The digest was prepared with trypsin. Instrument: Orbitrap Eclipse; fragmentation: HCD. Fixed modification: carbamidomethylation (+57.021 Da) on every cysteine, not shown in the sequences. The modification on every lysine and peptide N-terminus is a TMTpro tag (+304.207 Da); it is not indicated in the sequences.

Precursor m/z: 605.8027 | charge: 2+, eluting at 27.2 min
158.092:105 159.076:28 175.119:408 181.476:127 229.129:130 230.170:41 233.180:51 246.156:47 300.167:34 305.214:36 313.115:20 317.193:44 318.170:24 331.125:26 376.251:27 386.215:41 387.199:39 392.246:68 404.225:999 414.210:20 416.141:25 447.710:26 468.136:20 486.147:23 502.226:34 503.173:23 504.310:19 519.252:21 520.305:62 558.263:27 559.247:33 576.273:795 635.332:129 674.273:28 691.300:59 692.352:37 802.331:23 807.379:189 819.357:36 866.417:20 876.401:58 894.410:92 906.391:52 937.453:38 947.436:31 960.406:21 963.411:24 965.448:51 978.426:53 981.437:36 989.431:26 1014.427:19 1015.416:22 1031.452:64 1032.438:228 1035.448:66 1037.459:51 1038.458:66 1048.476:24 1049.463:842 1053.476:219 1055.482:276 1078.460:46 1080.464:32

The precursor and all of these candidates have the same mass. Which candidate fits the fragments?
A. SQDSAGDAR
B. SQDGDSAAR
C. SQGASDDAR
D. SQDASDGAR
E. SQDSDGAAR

SQDGDSAAR, option B. The b and y ion matches total 9 for A, 15 for B, 7 for C, 9 for D and 11 for E.

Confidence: 99%
Marked peaks: 404.225 = y4, 576.273 = y6, 175.119 = y1, 807.379 = b5, 229.129 = y2-NH3, 635.332 = b3, 158.092 = y1-NH3, 894.410 = b6, 392.246 = b1, 520.305 = b2, 691.300 = y7, 876.401 = b6-H2O, 965.448 = b7, 246.156 = y2, 317.193 = y3, 386.215 = y4-H2O, 387.199 = y4-NH3, 937.453 = a7, 692.352 = b4, 819.357 = y8, 305.214 = cleaved tag, 300.167 = y3-NH3, 502.226 = y5-NH3, 559.247 = y6-NH3, 947.436 = b7-H2O, 674.273 = y7-NH3, 159.076 = int. SA, 558.263 = y6-H2O, 331.125 = int. GDSA, 416.141 = int. QDGD, 802.331 = y8-NH3, 519.252 = y5, 866.417 = a6